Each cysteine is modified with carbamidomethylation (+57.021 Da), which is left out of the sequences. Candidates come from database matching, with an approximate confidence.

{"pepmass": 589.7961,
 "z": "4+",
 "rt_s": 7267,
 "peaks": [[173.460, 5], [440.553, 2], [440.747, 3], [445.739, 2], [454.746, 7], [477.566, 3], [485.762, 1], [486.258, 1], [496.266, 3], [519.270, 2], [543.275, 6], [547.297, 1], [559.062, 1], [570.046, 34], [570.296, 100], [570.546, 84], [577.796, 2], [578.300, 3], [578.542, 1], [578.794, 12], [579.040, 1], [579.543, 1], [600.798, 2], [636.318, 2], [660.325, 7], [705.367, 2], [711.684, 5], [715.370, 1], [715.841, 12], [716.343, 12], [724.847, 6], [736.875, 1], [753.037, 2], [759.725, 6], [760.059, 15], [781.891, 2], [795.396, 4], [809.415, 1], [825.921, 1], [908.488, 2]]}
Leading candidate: VPRPEDTLT[+27.9949]YADLDMVHLSR 0.40
Fragment matches: 716.34 y12-H2O++ isotope; 578.79 y10++; 715.84 y12-H2O++; 454.75 b8++; 660.33 y11++; 724.85 y12++; 543.28 y9++; 795.40 b7; 908.49 b8; 600.80 b10++; 753.04 y19+++; 440.55 y11+++; 445.74 b8-H2O++; 636.32 b11++; 519.27 b9++; 485.76 y8++

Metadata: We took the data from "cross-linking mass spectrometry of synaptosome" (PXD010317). Source organism: Mus musculus. Experimental condition: run type: fraction series; strain: C57BL/6; material: cerebellum; extract: synaptosome fraction; treatment: DSSO cross-linking; fraction: SCX fraction 18. Proteolysis: trypsin. Peptides were fragmented with CID and the spectra were recorded on LTQ Orbitrap Elite.